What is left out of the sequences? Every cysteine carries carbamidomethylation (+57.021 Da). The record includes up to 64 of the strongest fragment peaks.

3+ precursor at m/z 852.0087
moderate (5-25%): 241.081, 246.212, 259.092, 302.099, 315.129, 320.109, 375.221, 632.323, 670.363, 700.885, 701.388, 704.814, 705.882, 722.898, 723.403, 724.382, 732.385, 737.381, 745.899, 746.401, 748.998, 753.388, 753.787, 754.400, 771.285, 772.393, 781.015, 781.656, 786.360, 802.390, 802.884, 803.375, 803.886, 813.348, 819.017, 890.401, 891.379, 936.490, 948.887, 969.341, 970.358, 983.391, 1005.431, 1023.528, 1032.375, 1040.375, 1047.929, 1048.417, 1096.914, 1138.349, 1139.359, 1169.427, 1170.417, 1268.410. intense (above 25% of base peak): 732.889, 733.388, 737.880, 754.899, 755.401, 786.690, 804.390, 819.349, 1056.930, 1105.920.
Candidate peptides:
1. LK[Label:2H(4)]FS[Phospho]DEEDGR[Label:13C(6)]DS[Phospho]DEEGAEGHR[Label:13C(6)] (very likely, 90%)
Chemical formula: C83[13C]12H142[2H]4N30O48P2 | Monoisotopic mass: 2553.0035 Da | Share of listed intensity explained: 17% | Cleavages seen: 6 of 20 | Precursor neutral mass: 2553.004 Da | Order not fixed by the main ion series: L1-K2, F3-D8, G9-S12, G16-E18, G19-R21
Ion assignments:
| m/z | ion |
|---|---|
| 246.21 | b2 |
| 375.22 | y3 |
| 632.32 | y6 |
| 704.81 | y13-H3PO4²⁺ |
| 819.35 | precursor-H3PO4³⁺ |
| 890.40 | y8 |
| 891.38 | y16-H3PO4²⁺ |
| 948.89 | y17-H3PO4²⁺ |
| 1005.43 | y9 |
| 1032.38 | y18-H3PO4²⁺ |
| 1048.42 | b8 |
| 1105.92 | y19-H3PO4²⁺ |

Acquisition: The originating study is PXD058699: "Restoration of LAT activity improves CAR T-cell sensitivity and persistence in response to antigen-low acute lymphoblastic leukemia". The sample was prepared from Homo sapiens. Conditions of this sample: strain: Jurkat (CD22BBz CAR clone) co-incubated with NALM6; material: cells; time: 15 min co-incubation; extract: phosphopeptides (TiO2 and Fe-NTA enrichment); fraction: high pH fraction 5. Cleavage enzyme: trypsin. Which instrument and fragmentation? Q Exactive HF-X and HCD.